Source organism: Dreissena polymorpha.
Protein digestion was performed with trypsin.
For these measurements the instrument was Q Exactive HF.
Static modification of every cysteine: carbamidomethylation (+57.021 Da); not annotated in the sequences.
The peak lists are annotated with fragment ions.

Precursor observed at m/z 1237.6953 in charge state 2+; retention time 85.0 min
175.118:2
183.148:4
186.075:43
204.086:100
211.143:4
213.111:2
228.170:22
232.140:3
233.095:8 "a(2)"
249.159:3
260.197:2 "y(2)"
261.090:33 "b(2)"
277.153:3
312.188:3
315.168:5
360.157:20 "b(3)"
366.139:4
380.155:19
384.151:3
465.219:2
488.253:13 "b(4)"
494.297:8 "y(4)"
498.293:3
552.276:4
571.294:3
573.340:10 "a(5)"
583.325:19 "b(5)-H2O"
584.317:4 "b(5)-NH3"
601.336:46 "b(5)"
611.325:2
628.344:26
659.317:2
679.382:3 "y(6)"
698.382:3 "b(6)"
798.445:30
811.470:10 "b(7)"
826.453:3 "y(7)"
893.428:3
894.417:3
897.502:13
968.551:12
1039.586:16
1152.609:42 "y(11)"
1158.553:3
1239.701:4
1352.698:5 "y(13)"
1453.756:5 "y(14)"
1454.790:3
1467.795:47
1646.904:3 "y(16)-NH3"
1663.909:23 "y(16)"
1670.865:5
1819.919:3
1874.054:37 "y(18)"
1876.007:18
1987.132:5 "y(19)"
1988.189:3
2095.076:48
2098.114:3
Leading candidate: MEVKLPLPLTSLPGTAFANAYIK
Confidence: 99%
Other contenders: none in contention
Molecular formula: C116H188N26O31S | Theoretical neutral mass: 2473.3655 Da | Matched intensity: 39% | Cleavages seen: 13 of 22 | Measured neutral mass: 2473.376 Da